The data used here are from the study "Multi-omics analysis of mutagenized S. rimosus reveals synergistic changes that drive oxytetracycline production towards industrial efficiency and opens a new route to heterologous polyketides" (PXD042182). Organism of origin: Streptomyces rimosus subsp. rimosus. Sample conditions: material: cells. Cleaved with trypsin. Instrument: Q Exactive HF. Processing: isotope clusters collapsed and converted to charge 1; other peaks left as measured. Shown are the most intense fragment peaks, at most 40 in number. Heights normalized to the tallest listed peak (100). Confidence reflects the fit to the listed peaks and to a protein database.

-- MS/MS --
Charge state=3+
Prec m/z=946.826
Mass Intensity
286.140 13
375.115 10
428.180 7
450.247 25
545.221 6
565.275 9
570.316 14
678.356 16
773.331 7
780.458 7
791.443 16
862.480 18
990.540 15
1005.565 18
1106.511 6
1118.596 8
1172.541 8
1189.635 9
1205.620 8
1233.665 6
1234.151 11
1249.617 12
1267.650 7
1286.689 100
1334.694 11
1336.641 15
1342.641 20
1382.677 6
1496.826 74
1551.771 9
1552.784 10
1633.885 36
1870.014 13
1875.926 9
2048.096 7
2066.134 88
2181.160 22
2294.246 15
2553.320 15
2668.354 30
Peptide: AVDSGDLDPVHVHPLPAQQAILDAFGR - very strong
PTMs: none
Molecular formula: C126H196N36O39
Calculated mass: 2837.4460 Da
Backbone bonds with an ion: 18 of 26
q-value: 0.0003
Protein match: Sporulation-control protein spo0M (spo0M, A0ABY3ZEF1)
Position in protein: 128-154
Taxon: Streptomyces rimosus
Order not fixed by the main ion series: A1-V2, S4-D6, P9-V10, P14-L15, A24-R27
Fragment annotation: {"y12": 1286.689, "y19": 2066.134, "y14": 1496.826, "y15": 1633.885, "y25": 2668.354, "y4": 450.247, "y20": 2181.160, "b13": 1342.641, "y8": 862.480, "y6": 678.356, "y7": 791.443, "y24": 2553.320, "y9": 990.540, "y21": 2294.246, "int(PVHVH)": 570.316, "b3": 286.140, "y17": 1870.014, "int(DSGD)": 375.115, "b15": 1552.784, "y11": 1189.635, "y5": 565.275, "y10": 1118.596, "b8": 773.331, "b6": 545.221, "b11": 1106.511}